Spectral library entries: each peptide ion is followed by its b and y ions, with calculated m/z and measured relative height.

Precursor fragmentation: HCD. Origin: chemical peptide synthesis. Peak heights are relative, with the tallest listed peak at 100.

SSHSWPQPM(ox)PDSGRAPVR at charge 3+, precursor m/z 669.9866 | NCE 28
175.119 7.4 (y1)
312.130 11.5 (b3)
371.720 10.3 (y7^2)
399.162 15.3 (b4)
477.759 2.0 (y9^2)
585.242 11.5 (b5)
599.803 8.6 (y11^2)
663.833 3.5 (y12^2)
712.359 100.0 (y13^2)
742.432 1.4 (y7)
805.399 25.7 (y14^2)
810.353 1.7 (b7)
848.915 24.8 (y15^2)

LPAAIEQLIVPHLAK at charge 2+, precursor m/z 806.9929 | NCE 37
147.113 9.3 (y1)
211.144 20.7 (b2)
218.150 4.3 (y2)
282.181 12.2 (b3)
331.234 21.6 (y3)
353.218 46.4 (b4)
468.293 11.2 (y4)
565.346 100.0 (y5)
664.414 17.9 (y6)
723.404 19.5 (b7)
777.498 10.4 (y7)
836.488 17.0 (b8)
890.582 7.1 (y8)
949.572 4.2 (b9)
1018.641 7.6 (y9)
1147.683 18.7 (y10)
1260.767 7.7 (y11)
1331.805 6.3 (y12)

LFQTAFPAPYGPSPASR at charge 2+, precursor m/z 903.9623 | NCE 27
175.119 1.2 (y1)
261.160 6.0 (b2)
262.151 1.1 (y2)
389.218 8.4 (b3)
430.241 2.0 (y4)
466.235 2.6 (y9^2)
490.266 3.6 (b4)
501.754 0.3 (y10^2)
517.273 1.7 (y5)
550.280 4.1 (y11^2)
561.303 12.0 (b5)
614.326 3.3 (y6)
623.814 5.8 (y12^2)
671.347 7.3 (y7)
708.372 9.0 (b6)
773.886 1.2 (y15^2)
805.424 0.7 (b7)
834.410 0.9 (y8)
876.461 1.9 (b8)
931.463 20.3 (y9)
1002.500 4.8 (y10)
1099.553 100.0 (y11)
1136.578 0.7 (b10)
1193.599 0.4 (b11)
1246.621 26.6 (y12)
1317.659 6.3 (y13)
1418.706 6.3 (y14)
1546.765 0.7 (y15)

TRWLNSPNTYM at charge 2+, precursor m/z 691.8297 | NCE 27
150.058 25.4 (y1)
313.122 62.3 (y2)
485.249 10.9 (b8^2)
535.773 55.1 (b9^2)
557.319 31.6 (b4)
625.265 28.5 (y5)
671.362 56.5 (b5)
712.297 14.8 (y6)
758.394 75.8 (b6)
969.490 51.1 (b8)
1070.538 100.0 (b9)
1233.601 16.4 (b10)

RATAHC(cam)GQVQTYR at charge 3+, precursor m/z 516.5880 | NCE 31
175.119 15.9 (y1)
269.148 48.0 (b5^2)
338.182 6.1 (y2)
349.164 47.5 (b6^2)
377.674 22.1 (b7^2)
400.230 57.1 (b4)
439.230 25.6 (y3)
441.704 100.0 (b8^2)
491.238 34.3 (b9^2)
506.237 25.7 (y8^2)
537.289 89.7 (b5)
555.267 16.5 (b10^2)
567.289 60.5 (y4)
574.767 9.2 (y9^2)
666.357 63.8 (y5)
697.320 7.1 (b6)
754.341 7.5 (b7)
794.416 21.5 (y6)
851.437 79.6 (y7)
1011.468 38.8 (y8)

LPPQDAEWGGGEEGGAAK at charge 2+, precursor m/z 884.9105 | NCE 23
147.113 4.3 (y1)
211.144 23.5 (b2)
218.150 2.5 (y2)
308.197 1.3 (b3)
403.230 4.2 (y5)
436.255 4.3 (b4)
532.273 1.5 (y6)
551.282 6.5 (b5)
622.320 5.7 (b6)
718.337 1.4 (y8)
751.362 9.6 (b7)
775.358 2.4 (y9)
779.842 54.7 (y16^2)
828.368 100.0 (y17^2)
832.380 15.5 (y10)
937.441 11.3 (b8)
994.463 1.7 (b9)
1018.459 10.7 (y11)
1147.501 5.3 (y12)
1218.539 8.1 (y13)
1237.548 2.4 (b12)
1333.566 2.5 (y14)
1366.591 1.6 (b13)
1558.677 18.5 (y16)